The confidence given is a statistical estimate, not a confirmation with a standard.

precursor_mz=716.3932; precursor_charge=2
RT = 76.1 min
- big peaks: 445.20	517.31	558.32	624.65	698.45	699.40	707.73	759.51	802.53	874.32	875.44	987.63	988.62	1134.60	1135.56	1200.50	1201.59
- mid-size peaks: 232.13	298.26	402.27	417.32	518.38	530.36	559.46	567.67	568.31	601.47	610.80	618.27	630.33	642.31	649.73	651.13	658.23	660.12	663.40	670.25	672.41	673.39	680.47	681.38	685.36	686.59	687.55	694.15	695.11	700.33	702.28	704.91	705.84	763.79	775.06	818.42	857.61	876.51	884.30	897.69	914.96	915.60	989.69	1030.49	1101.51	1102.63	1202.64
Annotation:
232.13: y2
298.26: b3
402.27: y4
417.32: a4
445.20: b4
517.31: y5
518.38: y5 M+1
530.36: a5
558.32: b5
559.46: b5 M+1
624.65: y11 2+
630.33: y6
673.39: b6
707.73: precursor-H2O 2+
759.51: y7
802.53: b7
874.32: y8
875.44: y8 M+1
915.60: b8
987.63: y9
988.62: y9 M+1
1030.49: b9
1101.51: b10
1102.63: b10 M+1
1134.60: y10
1135.56: y10 M+1
1200.50: b11
1201.59: b11 M+1
Putative IDs: {"AIIFIDEIDAVGR": "near certain, 99%"}
Calculated monoisotopic mass: 1430.7769 Da | Error: -3.5 ppm | Intensity explained: 55% | Bonds covered: 10 of 12 | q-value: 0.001 | Measured neutral mass: 1430.772 Da | Residues whose order the peaks leave open: A1-I2, G12-R13

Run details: For digestion, trypsin was used. Note that the data were acquired on LTQ Orbitrap Velos with CID fragmentation. The fragment scans are low resolution (about ±0.5 m/z).